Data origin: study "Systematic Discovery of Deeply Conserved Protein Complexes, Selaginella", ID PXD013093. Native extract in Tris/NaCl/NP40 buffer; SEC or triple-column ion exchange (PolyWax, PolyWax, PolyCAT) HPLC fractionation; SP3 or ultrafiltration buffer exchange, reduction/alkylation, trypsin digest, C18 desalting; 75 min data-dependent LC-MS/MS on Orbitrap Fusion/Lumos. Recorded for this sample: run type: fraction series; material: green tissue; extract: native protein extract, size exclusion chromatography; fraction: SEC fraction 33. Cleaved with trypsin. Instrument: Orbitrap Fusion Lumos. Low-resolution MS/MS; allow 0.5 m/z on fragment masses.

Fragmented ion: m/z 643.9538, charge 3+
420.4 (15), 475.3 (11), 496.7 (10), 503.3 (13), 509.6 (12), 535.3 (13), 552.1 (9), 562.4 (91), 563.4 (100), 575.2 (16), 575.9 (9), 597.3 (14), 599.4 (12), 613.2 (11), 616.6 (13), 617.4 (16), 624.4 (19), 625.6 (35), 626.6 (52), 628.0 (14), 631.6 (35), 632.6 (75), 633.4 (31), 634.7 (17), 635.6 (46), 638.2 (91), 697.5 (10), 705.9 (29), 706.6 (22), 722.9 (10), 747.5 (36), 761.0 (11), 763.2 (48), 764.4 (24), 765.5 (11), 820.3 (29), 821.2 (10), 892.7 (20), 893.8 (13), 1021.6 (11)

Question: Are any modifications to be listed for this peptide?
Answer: No, nothing to report.

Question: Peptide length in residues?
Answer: Number of residues: 16.

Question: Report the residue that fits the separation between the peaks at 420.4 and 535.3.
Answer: It works out to 114.9, which fits aspartate (D) (residue mass 115.0).

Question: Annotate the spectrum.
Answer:
ion	m/z
y4	420.4
y5 +D	535.3
y9	1021.6
y12^2 +NFK	705.9
y14^2 +DL	820.3
b5-NH3	617.4
precursor-H2O^3	638.2

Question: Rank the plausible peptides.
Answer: QYDLNFKEENNDGSEK, probability 99%

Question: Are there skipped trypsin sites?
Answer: 1; cleavage was missed after K7.